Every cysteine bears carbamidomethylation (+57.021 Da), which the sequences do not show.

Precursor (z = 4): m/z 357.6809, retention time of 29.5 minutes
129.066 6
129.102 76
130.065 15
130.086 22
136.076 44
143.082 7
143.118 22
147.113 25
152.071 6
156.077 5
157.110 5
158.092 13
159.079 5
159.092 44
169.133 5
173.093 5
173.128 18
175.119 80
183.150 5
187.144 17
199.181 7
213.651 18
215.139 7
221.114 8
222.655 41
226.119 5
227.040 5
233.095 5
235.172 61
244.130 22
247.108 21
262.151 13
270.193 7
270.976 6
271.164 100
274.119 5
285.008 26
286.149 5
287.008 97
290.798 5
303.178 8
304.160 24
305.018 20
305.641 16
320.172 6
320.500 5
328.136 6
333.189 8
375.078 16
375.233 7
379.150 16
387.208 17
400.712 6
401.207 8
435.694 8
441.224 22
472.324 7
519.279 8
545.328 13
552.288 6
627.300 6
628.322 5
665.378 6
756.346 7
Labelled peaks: 175.119 y1 +R; 304.160 y2 +Q(deam); 441.224 y3 +H; 221.114 y3++; 627.300 y4 +W; 756.346 y5 +Q(deam); 270.193 b2 +RI; 213.651 b3++ +R; 271.164 b4++ +D; 401.207 b6++ +MQ(deam); 157.110 y1-H2O; 158.092 y1-NH3; 286.149 y2-H2O; 305.641 y4-NH3++; 159.092 imm W
Match: RIRDMQ(deam)WHQ(deam)R - 0.95
PTMs: deamidation on Q6 and deamidation on Q9
Elemental formula: C60H94N22O17S
Calculated mass: 1426.6888 Da
Backbone bonds with an ion: 8 of 9
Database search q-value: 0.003
Species: Homo sapiens
Precursor neutral mass: 1426.694 Da
Order not fixed by the main ion series: R1-I2

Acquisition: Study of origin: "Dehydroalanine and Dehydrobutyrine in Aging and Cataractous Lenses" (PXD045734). Sample source (organism): Homo sapiens. The digesting enzyme was trypsin. Mass spectrometer: Q Exactive. Fragmentation method: HCD.